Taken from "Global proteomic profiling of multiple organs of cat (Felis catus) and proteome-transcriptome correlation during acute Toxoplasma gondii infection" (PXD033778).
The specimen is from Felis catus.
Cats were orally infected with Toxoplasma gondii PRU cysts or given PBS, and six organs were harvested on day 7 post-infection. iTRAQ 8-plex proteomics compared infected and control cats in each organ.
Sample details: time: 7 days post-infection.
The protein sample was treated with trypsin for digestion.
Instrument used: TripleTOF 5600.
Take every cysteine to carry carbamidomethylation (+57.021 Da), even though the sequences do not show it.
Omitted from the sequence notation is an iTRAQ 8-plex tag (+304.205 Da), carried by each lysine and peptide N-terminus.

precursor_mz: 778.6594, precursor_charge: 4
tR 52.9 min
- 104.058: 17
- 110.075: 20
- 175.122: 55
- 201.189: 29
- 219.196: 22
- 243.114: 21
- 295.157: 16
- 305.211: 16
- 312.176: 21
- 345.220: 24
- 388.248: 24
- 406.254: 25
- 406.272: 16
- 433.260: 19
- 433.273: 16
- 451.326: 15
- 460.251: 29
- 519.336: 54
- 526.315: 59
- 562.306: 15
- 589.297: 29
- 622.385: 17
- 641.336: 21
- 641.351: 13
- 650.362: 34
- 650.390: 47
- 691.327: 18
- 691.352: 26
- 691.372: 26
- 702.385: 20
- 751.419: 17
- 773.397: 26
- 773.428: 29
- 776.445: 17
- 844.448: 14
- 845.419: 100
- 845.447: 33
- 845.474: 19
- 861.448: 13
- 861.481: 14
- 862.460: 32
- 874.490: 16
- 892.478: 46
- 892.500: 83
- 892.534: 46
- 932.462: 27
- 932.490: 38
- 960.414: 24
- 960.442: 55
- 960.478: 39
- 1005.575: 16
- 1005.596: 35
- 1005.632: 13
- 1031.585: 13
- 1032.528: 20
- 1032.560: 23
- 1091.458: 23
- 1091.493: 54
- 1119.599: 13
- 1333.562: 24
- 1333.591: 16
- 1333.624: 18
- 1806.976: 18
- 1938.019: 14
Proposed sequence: QEELGAVVDKEMAATSAAIEDAVR (confident, 99%)
Molecular formula: C118[13C]14H223N35[15N]2O46S
Mass error: -9.4 ppm
Bond coverage: 16 of 23
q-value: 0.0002
Protein's organism: Felis catus
Precursor neutral mass: 3110.608 Da
Stretches of unproven order: L4-G5, V8-E11, T15-S16, A22-V23
Peak identities:
- 104.058: 17 [none]
- 110.075: 20 [none]
- 175.122: 55 [y1]
- 201.189: 29 [none]
- 219.196: 22 [none]
- 243.114: 21 [none]
- 295.157: 16 [none]
- 305.211: 16 [intact tag]
- 312.176: 21 [none]
- 345.220: 24 [y3]
- 388.248: 24 [none]
- 406.254: 25 [none]
- 406.272: 16 [none]
- 433.260: 19 [none]
- 433.273: 16 [b1]
- 451.326: 15 [none]
- 460.251: 29 [y4]
- 519.336: 54 [none]
- 526.315: 59 [none]
- 562.306: 15 [b2]
- 589.297: 29 [y5]
- 622.385: 17 [none]
- 641.336: 21 [none]
- 641.351: 13 [none]
- 650.362: 34 [none]
- 650.390: 47 [none]
- 691.327: 18 [none]
- 691.352: 26 [b3]
- 691.372: 26 [none]
- 702.385: 20 [y6]
- 751.419: 17 [none]
- 773.397: 26 [none]
- 773.428: 29 [y7]
- 776.445: 17 [internal VDKE]
- 844.448: 14 [y8]
- 845.419: 100 [none]
- 845.447: 33 [none]
- 845.474: 19 [none]
- 861.448: 13 [b5]
- 861.481: 14 [none]
- 862.460: 32 [none]
- 874.490: 16 [none]
- 892.478: 46 [none]
- 892.500: 83 [none]
- 892.534: 46 [none]
- 932.462: 27 [none]
- 932.490: 38 [b6]
- 960.414: 24 [none]
- 960.442: 55 [none]
- 960.478: 39 [none]
- 1005.575: 16 [none]
- 1005.596: 35 [none]
- 1005.632: 13 [none]
- 1031.585: 13 [b7]
- 1032.528: 20 [y10]
- 1032.560: 23 [none]
- 1091.458: 23 [none]
- 1091.493: 54 [none]
- 1119.599: 13 [none]
- 1333.562: 24 [none]
- 1333.591: 16 [none]
- 1333.624: 18 [none]
- 1806.976: 18 [b11]
- 1938.019: 14 [b12]